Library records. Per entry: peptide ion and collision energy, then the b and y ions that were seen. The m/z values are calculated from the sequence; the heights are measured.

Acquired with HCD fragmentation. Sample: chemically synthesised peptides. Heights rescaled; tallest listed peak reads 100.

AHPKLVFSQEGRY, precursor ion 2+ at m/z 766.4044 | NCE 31
209.103, 93 "b2";
306.156, 1 "b3";
395.204, 7 "y3";
434.251, 2 "b4";
524.246, 2 "y4";
547.335, 3 "b5";
613.830, 6 "y10^2";
646.404, 3 "b6";
652.305, 3 "y5";
662.356, 52 "y11^2";
730.886, 3 "y12^2";
739.337, 13 "y6";
886.405, 30 "y7";
985.474, 30 "y8";
1098.558, 32 "y9";
1226.653, 10 "y10";
1323.706, 100 "y11"

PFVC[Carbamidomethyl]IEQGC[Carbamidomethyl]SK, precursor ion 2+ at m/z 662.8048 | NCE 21
147.113, 8 "y1";
234.145, 8 "y2";
245.128, 98 "b2";
344.197, 63 "b3";
451.197, 23 "y4";
504.228, 24 "b4";
540.744, 11 "y9^2";
579.255, 22 "y5";
614.278, 9 "y10^2";
617.312, 27 "b5";
708.298, 40 "y6";
821.382, 26 "y7";
874.413, 7 "b7";
981.413, 90 "y8";
1080.481, 100 "y9";
1227.550, 11 "y10"

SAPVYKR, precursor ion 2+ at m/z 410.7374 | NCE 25
159.076, 6 "b2";
175.119, 2 "y1";
331.703, 100 "y5^2";
367.221, 3 "y6^2";
466.277, 9 "y3";
565.346, 5 "y4";
662.398, 21 "y5"

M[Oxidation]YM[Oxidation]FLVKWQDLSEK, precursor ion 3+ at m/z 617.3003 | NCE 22
311.106, 20 "b2";
517.269, 60 "y8^2";
566.803, 40 "y9^2";
623.346, 20 "y10^2";
696.880, 60 "y11^2";
770.397, 100 "y12^2";
817.362, 20 "b6";
851.929, 40 "y13^2";
905.436, 20 "y7"

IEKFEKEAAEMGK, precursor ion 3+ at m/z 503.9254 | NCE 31
147.113, 41 "y1";
204.134, 30 "y2";
243.134, 37 "b2";
303.649, 2 "y6^2";
335.175, 32 "y3";
371.229, 3 "b3";
388.221, 8 "b6^2";
432.218, 11 "y8^2";
452.742, 11 "b7^2";
464.217, 14 "y4";
488.261, 6 "b8^2";
496.740, 3 "y9^2";
518.297, 7 "b4";
535.254, 26 "y5";
570.274, 35 "y10^2";
588.301, 3 "b10^2";
606.292, 43 "y6";
634.321, 100 "y11^2";
647.340, 8 "b5";
698.842, 90 "y12^2";
735.334, 27 "y7";
775.435, 3 "b6";
863.429, 12 "y8";
992.472, 8 "y9";
1139.540, 12 "y10"

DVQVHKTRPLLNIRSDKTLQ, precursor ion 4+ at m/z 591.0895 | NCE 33
147.076, 100 "y1";
215.103, 21 "b2";
260.160, 12 "y2";
343.161, 21 "b3";
442.230, 3 "b4";
480.777, 3 "y8^2";
482.770, 5 "b8^2";
552.325, 4 "y14^3";
557.665, 2 "b14^3";
579.289, 3 "b5";
586.676, 2 "b15^3";
595.023, 10 "y15^3";
604.330, 1 "y5";
625.018, 8 "b16^3";
640.709, 39 "y16^3";
667.717, 11 "b17^3";
673.732, 28 "y17^3";
691.362, 5 "y6";
699.409, 5 "y12^2";
701.402, 8 "b12^2";
707.383, 2 "b6";
716.418, 31 "y18^3";
739.094, 10 "b19^3";
827.984, 2 "y14^2";
892.031, 4 "y15^2";
960.547, 4 "y8";
1001.071, 3 "b17^2"

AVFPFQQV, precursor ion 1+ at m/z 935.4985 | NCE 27
171.113, 3 "b2";
246.145, 4 "y2";
318.181, 4 "b3";
374.203, 15 "y3";
415.234, 5 "b4";
521.272, 3 "y4";
562.302, 3 "b5";
618.325, 100 "y5";
690.361, 11 "b6";
765.393, 42 "y6";
818.420, 10 "b7"

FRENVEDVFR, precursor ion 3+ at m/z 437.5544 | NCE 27
175.119, 13 "y1";
211.132, 2 "y3^2";
274.135, 6 "b4^2";
304.177, 4 "b2";
322.187, 32 "y2";
323.669, 4 "b5^2";
388.190, 1 "b6^2";
421.256, 33 "y3";
433.219, 5 "b3";
536.283, 100 "y4";
547.262, 88 "b4";
582.294, 2 "y9^2";
646.331, 43 "b5";
665.325, 47 "y5";
775.373, 4 "b6";
890.400, 6 "b7"